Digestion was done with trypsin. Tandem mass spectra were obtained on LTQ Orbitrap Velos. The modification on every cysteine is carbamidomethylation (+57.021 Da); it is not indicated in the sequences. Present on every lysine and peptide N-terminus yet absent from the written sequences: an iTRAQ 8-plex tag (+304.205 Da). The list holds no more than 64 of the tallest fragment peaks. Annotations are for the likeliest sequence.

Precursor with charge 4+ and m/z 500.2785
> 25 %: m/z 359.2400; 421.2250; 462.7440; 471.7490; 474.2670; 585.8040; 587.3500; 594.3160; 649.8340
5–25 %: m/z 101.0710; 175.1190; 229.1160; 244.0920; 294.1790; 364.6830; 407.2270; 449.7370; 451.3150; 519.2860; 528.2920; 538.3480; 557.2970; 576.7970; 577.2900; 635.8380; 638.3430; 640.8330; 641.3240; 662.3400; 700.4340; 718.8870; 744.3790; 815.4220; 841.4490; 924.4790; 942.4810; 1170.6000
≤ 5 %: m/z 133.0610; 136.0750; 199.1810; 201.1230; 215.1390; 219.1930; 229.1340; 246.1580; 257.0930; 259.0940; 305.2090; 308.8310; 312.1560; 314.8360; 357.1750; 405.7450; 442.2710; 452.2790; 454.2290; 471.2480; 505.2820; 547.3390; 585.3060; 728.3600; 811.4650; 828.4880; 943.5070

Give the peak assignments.
m/z 175.1190: y1 +R
m/z 246.1580: y2 +A
m/z 359.2400: y3 +I
m/z 474.2670: y4 +D
m/z 587.3500: y5 +I
m/z 294.1790: y5 2+
m/z 700.4340: y6 +I
m/z 828.4880: y7 +Q
m/z 943.5070: y8 +D
m/z 442.2710: b1 +H
m/z 557.2970: b2 +D
m/z 728.3600: b4 +GN
m/z 364.6830: b4 2+
m/z 841.4490: b5 +L
m/z 421.2250: b5 2+
m/z 942.4810: b6 +T
m/z 471.7490: b6 2+
m/z 528.2920: b7 2+ +L
m/z 1170.6000: b8 +D
m/z 585.8040: b8 2+
m/z 649.8340: b9 2+ +Q
m/z 811.4650: y7-NH3
m/z 405.7450: y7-H2O 2+
m/z 924.4790: b6-H2O
m/z 462.7440: b6-H2O 2+
m/z 519.2860: b7-H2O 2+
m/z 576.7970: b8-H2O 2+
m/z 577.2900: b8-NH3 2+
m/z 640.8330: b9-H2O 2+
m/z 641.3240: b9-NH3 2+
m/z 201.1230: internal LD-CO
m/z 215.1390: internal LT
m/z 229.1160: internal LD
m/z 244.0920: internal DQ
m/z 357.1750: internal LDQ
m/z 101.0710: imm(Q)
m/z 305.2090: cleaved tag

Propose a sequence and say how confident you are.
HDGNLTLDQIIDIAR (confident, 99%)

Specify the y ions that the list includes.
y1, y2, y3, y4, y5, y6, y7 and y8.

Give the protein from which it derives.
60S ribosomal protein L12 (PTTT1_LOCUS18237, A0A8J9TB18), residues 99 to 113.

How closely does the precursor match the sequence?
The expected m/z is 500.2785, making the error 0.0 ppm.